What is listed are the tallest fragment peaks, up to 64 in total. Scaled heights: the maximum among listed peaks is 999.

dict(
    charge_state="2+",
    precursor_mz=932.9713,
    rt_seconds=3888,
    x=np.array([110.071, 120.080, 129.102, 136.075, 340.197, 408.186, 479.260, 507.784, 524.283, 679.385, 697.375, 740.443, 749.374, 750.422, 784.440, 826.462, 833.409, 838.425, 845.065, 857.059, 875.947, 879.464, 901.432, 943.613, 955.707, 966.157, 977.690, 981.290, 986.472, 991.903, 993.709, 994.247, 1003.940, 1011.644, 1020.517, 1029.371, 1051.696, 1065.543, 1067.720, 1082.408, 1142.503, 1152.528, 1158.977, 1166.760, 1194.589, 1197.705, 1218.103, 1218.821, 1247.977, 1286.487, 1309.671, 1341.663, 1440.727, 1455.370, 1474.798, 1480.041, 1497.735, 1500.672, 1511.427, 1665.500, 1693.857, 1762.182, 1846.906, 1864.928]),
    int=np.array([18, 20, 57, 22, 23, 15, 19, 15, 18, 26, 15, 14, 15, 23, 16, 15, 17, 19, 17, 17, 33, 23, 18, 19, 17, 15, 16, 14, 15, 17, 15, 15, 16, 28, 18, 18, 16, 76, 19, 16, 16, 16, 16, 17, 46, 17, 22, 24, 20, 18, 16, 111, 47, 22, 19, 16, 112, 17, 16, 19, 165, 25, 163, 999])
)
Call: NGPVGVFEWEAFARGTK
ID confidence: almost certain, 99%
Modified residues: none | Calculated monoisotopic mass: 1863.9268 Da | Cleavages seen: 10 of 16 | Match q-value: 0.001 | Precursor neutral mass: 1863.928 Da
Identified fragments: y6 (679.385), y7 (750.422), y8 (879.464), y9 (1065.543), y10 (1194.589), y11 (1341.663), y12 (1440.727), y13 (1497.735), y13^2 (749.374), y15 (1693.857), y16^2 (875.947), b6 (524.283), b9 (986.472), y1-18 (129.102), y15-18^2 (838.425), b5-17 (408.186), prec (1864.928), imm(F) (120.080)

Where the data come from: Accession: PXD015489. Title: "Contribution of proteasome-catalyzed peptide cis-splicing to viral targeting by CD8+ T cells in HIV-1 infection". Material from Homo sapiens was analysed. Experimental condition: strain: C8166; material: T cell line cells; treatment: uninfected; extract: HLA class I-bound peptides (W6/32 immunoprecipitation). Digestion enzyme: none used. The experiment used Orbitrap Fusion Lumos as its mass spectrometer.